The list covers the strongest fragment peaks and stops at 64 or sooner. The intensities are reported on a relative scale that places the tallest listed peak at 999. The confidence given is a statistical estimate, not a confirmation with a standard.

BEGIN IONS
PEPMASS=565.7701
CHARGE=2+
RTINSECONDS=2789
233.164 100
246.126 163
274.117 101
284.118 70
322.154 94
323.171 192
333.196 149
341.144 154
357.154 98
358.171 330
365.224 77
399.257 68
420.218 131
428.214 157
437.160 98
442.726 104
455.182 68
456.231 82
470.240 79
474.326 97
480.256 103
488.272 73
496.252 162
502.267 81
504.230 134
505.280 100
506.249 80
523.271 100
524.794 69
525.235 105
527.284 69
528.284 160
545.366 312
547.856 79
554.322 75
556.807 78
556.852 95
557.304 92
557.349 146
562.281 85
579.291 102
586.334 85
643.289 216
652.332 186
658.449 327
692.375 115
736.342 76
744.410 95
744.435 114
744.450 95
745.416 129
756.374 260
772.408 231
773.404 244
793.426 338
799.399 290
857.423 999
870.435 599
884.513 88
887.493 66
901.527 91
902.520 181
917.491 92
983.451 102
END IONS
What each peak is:
mz,ion
246.13,a2
274.12,b2
322.15,y4^2+
333.20,y2
357.15,b3-18
420.22,y6-18^2+
470.24,b4-18
496.25,y3
525.24,int TIM[Oxidation]Y
579.29,y4-64
643.29,y4
692.38,y5-64
756.37,y5
793.43,y6-64
857.42,y6
Putative IDs: {"SWTIM[Oxidation]YWK": "99%"}
Elemental formula: C55H75N11O13S | Matched intensity: 32% | Measured neutral mass: 1129.526 Da | Stretches of unproven order: S1-W2, W7-K8

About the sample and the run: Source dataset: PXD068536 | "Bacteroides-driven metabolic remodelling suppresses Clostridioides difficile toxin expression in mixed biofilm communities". The origin of the sample is Phocaeicola dorei CL02T00C15. The protease here was trypsin. The data come from timsTOF Pro.